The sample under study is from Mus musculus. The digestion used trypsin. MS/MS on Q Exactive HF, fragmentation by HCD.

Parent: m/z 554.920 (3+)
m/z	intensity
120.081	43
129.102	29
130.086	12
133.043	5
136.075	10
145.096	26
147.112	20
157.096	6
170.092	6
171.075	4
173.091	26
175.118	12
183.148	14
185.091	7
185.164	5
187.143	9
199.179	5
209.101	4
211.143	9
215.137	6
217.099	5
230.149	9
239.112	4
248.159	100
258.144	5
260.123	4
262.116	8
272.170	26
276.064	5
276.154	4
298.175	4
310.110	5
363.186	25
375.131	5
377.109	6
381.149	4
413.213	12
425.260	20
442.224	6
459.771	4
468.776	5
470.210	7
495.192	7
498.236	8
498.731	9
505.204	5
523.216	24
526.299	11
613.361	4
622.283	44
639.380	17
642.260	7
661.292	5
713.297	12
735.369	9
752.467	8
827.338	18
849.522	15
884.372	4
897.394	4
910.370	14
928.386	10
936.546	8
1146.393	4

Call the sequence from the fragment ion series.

Precursor m/z 554.920 at 3+ works out to 1661.738 Da neutral mass.

In the y series, reading runs from the C-terminus and begins at water plus a proton (19.018):
y1 147.112: +128.094 = K
y2 248.159: +101.047 = T
y3 363.186: +115.027 = possibly D
y4 523.216: +160.030 = C(+57.02)
y5 622.283: +99.067 = V
y6 735.369: +113.086 = L/I
What remains between the final y ion and the whole peptide (MH+)? 927.38 = a stretch that the mass alone does not identify

Here is the b series, read from the N-terminus and starting from a proton (1.007):
b2 262.116: +261.109 = possibly F + N
b4 470.210: +208.094 = possibly A + H
b6 642.260: +172.050 = possibly D + G
b7 713.297: +71.037 = A
b8 827.338: +114.041 = N
b9 928.386: +101.048 = T

Partial sequence: [261.109 Da][208.094 Da][172.050 Da]ANTLVC[Carbamidomethyl][115.027 Da]TK. Any L could be I.

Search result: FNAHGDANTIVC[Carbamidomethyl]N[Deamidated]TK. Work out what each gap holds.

The gap of 261.109 is FN, calculated 261.111.
The gap of 208.094 is AH, calculated 208.096.
The gap of 172.050 is GD, calculated 172.048.
The gap of 115.027 is N[Deamidated], calculated 115.027.
Whole peptide: calculated 1661.747 Da, measured 1661.738.

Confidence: almost certain
Fragment ions: [(248.159, "y(2)"), (622.283, "y(5)"), (120.081, "immonium F"), (129.102, "y(1)-H2O"), (173.091, "y(3)-H2O^2+"), (363.186, "y(3)"), (523.216, "y(4)"), (147.112, "y(1)"), (827.338, "b(8)"), (910.370, "b(9)-H2O"), (713.297, "b(7)"), (130.086, "y(1)-NH3"), (928.386, "b(9)"), (735.369, "y(6)"), (230.149, "y(2)-H2O"), (187.143, "internal-TI-CO"), (262.116, "b(2)"), (642.260, "b(6)"), (470.210, "b(4)"), (215.137, "internal-TI"), (377.109, "internal-C[Carbamidomethyl]N[Deamidated]T"), (505.204, "y(4)-H2O"), (276.064, "internal-C[Carbamidomethyl]N[Deamidated]"), (375.131, "internal-VC[Carbamidomethyl]N[Deamidated]"), (133.043, "immonium C(cam)"), (209.101, "internal-AH"), (381.149, "internal-AHGD")]